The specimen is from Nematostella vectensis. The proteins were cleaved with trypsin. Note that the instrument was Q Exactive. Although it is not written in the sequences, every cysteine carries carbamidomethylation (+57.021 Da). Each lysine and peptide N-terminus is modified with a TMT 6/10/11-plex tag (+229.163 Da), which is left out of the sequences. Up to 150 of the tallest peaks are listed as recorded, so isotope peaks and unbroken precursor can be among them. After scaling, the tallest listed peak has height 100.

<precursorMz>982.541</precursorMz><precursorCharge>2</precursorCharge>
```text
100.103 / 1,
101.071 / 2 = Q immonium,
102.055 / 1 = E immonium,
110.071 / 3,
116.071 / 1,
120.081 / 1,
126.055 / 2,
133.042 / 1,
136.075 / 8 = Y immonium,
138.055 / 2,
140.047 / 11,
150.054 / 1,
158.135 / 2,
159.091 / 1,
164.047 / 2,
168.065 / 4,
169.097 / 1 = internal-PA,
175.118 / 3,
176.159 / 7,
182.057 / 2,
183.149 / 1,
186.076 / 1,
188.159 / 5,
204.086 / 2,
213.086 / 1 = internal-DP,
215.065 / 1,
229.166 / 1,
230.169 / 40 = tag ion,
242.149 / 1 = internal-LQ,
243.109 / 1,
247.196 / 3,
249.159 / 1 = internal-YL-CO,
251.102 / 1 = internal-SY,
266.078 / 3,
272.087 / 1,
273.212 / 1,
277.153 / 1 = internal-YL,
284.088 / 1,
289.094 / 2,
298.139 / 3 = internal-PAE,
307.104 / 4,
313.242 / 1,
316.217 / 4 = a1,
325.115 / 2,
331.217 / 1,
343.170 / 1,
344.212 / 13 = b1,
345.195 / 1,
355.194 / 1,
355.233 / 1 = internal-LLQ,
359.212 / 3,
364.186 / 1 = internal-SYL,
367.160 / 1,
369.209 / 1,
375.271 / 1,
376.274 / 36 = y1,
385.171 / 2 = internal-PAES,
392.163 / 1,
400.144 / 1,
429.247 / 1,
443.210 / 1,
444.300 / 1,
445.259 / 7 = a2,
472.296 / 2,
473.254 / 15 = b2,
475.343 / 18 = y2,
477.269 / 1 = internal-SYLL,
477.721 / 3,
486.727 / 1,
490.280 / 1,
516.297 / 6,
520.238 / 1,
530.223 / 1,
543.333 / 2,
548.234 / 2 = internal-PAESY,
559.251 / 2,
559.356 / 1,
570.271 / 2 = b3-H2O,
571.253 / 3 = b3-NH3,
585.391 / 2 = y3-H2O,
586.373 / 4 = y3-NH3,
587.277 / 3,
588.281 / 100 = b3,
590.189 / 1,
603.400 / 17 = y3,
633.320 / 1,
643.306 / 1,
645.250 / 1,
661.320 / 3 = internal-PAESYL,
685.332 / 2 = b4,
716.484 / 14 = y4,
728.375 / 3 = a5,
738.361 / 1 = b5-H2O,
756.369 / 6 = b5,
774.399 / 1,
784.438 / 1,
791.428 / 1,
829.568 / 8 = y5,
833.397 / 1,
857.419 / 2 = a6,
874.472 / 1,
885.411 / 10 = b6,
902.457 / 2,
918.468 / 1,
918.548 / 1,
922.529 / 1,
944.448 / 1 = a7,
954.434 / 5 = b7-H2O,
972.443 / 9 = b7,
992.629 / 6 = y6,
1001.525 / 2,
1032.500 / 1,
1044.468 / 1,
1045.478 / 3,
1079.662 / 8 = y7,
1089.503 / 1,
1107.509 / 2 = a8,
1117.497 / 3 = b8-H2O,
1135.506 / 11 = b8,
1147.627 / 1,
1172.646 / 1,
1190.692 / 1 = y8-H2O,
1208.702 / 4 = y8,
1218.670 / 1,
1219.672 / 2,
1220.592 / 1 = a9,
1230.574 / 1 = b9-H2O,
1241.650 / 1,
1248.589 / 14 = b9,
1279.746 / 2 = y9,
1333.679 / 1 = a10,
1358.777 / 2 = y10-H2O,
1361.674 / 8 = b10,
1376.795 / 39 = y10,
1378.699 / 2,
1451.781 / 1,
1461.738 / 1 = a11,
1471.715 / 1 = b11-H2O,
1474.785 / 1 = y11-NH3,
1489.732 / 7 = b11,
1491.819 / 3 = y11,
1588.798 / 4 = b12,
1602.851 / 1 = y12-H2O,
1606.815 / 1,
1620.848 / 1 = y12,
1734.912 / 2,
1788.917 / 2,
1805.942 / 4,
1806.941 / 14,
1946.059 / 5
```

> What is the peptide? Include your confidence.
  NEDPAESYLLQVK [high, 99%]

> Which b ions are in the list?
b1, b2, b3, b4, b5, b6, b7, b8, b9, b10, b11 and b12.

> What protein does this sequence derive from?
Gelsolin-like domain-containing protein (NEMVEDRAFT_v1g221469, A7T2N1), residues 528 to 540.